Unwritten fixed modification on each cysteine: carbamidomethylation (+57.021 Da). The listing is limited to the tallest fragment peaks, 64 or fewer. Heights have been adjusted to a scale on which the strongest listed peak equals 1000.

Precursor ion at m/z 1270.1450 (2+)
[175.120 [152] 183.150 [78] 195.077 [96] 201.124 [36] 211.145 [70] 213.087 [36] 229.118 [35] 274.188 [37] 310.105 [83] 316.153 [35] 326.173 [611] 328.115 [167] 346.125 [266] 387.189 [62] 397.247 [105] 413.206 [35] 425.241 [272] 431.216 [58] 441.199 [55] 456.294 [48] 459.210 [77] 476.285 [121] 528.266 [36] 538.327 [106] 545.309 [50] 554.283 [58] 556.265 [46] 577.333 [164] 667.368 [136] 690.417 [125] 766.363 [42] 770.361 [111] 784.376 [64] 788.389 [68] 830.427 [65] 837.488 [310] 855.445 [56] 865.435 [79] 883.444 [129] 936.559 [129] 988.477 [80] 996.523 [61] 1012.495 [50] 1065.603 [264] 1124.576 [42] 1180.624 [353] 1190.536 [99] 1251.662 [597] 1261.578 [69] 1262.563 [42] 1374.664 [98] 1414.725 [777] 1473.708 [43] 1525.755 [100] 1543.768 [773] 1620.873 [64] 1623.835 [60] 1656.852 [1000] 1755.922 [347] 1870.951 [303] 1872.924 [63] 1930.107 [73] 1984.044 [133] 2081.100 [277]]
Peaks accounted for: 175.120: y1 +R; 476.285: y4 +STL; 577.333: y5 +T; 690.417: y6 +L; 837.488: y7 +F; 936.559: y8 +V; 1065.603: y9 +E; 1180.624: y10 +D; 1251.662: y11 +A; 1414.725: y12 +Y; 1543.768: y13 +E; 1656.852: y14 +L; 1755.922: y15 +V; 1870.951: y16 +D; 1984.044: y17 +L; 2081.100: y18 +P; 346.125: b3 +ETD; 459.210: b4 +L; 556.265: b5 +P; 784.376: b7 +LD; 883.444: b8 +V; 996.523: b9 +L; 1525.755: y13-18; 213.087: b2-18; 328.115: b3-18; 441.199: b4-18; 766.363: b7-18; 865.435: b8-18; 431.216: a4; 528.266: a5; 855.445: a8; 183.150: internal LP-28; 201.124: internal DL-28; 211.145: internal LP; 229.118: internal DL; 326.173: internal DLP; 425.241: internal PLDV; 538.327: internal PLDVL; 667.368: internal PLDVLE
Best candidate: ETDLPLDVLEYADEVFLTSTLR
Match confidence: confident
Chemical formula: C114H179N25O40
Precursor error: +0.5 ppm
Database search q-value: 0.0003
Protein's organism: Streptomyces rimosus
Order not shown by the fragments: E1-D3, S19-L21

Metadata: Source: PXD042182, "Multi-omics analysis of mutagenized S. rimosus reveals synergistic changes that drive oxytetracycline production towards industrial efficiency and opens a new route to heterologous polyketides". The sample material stems from Streptomyces rimosus subsp. rimosus. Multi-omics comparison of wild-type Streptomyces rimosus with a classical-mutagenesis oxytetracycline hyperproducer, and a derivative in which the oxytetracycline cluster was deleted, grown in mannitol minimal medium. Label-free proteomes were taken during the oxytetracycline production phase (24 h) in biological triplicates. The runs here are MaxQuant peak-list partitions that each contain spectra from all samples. Peptides were produced with trypsin as the protease. The instrument was Q Exactive HF. Multiply charged fragments may be listed at their singly charged m/z, since the data were charge-deconvoluted.